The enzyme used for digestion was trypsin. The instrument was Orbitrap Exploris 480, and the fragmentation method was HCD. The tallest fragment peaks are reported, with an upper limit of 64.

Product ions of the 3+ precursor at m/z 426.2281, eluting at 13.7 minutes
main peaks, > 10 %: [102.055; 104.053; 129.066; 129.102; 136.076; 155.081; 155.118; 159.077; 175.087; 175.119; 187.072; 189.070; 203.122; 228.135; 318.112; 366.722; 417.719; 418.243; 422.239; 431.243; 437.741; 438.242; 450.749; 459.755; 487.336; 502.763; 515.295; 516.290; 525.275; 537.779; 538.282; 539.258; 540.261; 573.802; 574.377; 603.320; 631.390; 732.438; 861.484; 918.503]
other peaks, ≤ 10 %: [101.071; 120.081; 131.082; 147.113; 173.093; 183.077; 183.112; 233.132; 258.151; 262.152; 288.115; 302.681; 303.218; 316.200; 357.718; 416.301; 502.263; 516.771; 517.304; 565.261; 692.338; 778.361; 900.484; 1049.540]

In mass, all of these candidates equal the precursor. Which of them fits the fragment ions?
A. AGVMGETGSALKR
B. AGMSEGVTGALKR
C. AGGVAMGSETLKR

It is A, AGVMGETGSALKR. b and y ions matched to peaks: 17 for A, 6 for B and 5 for C.

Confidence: 0.99
Ions assigned: 459.755 (y9++), 525.275 (y10++), 732.438 (y7), 918.503 (y9), 631.390 (y6), 104.053 (imm. M), 366.722 (y7++), 228.135 (b3), 450.749 (y9-H2O++), 175.119 (y1), 159.077 (TG internal), 187.072 (GE internal), 422.239 (y8-H2O++), 861.484 (y8), 189.070 (MG internal), 318.112 (MGE internal), 129.066 (b2), 487.336 (y4), 102.055 (imm. E), 603.320 (y12++), 431.243 (y8++), 131.082 (TG-CO internal), 416.301 (y3), 1049.540 (y10), 357.718 (y7-H2O++), 101.071 (a2), 316.200 (y6++), 900.484 (y9-H2O), 303.218 (y2)